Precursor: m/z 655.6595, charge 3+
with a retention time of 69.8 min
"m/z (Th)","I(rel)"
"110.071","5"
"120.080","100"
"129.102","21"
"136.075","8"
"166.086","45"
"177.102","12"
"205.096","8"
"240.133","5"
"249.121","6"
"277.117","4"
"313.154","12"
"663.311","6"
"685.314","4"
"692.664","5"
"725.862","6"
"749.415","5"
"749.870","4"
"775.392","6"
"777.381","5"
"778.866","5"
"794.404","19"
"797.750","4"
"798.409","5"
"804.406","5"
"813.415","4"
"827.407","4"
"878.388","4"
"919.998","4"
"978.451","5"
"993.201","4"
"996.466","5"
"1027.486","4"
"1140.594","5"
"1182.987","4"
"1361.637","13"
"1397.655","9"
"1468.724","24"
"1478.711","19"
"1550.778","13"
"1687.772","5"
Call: EFEKFISDKDASVVGFF, 90%
Precursor error: -0.0 ppm
Share of listed intensity explained: 59%
Bonds covered: 6 of 16
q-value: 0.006
Protein: Protein disulfide-isomerase A3 (PDIA3, P38657)
Taxon: Bos taurus
Order taken from the database: E1-F2, E3-I6, S7-D8, K9-S12, V13-G15
Explained peaks:
mz,ion
120.080,immonium F
166.086,y(1)
177.102,internal GF-CO
205.096,internal GF
249.121,a(2)
277.117,b(2)
313.154,y(2)
663.311,b(5)-H2O
777.381,b(6)-NH3
794.404,b(6)
978.451,b(8)-H2O
996.466,b(8)
1397.655,b(12)
1478.711,b(13)-H2O

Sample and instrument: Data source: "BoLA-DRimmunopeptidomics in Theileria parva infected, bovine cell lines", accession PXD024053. The sample was prepared from Bos taurus. Measurement was carried out with no protease digestion.